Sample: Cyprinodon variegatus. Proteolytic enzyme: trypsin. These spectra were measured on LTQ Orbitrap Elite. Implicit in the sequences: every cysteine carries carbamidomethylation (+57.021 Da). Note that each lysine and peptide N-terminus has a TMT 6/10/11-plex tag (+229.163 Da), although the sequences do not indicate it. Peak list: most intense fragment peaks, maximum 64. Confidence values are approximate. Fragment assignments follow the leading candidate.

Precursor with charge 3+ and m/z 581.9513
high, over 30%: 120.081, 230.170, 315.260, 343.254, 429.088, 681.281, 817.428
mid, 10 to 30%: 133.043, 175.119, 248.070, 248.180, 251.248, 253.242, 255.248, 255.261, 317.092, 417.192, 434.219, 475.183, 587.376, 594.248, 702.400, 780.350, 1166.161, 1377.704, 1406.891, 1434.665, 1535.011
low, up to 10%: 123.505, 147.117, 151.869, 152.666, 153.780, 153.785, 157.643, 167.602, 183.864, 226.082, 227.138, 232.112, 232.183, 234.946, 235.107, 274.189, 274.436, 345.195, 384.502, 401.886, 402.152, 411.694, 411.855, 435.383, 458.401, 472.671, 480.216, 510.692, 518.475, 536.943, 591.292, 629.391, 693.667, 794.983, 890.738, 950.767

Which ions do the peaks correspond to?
[(175.12, "y1"), (274.19, "y2"), (434.22, "y3"), (594.25, "y4"), (681.28, "y5"), (780.35, "y6"), (343.25, "b1"), (587.38, "b3"), (702.40, "b4"), (817.43, "b5"), (417.19, "y3-17"), (315.26, "a1"), (248.07, "internal-SC"), (475.18, "internal-PFDD"), (120.08, "imm. F"), (133.04, "imm. C(cam)"), (230.17, "tag ion")]

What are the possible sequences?
IPFDDFVSCCVR [almost certain]

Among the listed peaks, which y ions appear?
y1, y2, y3, y4, y5 and y6.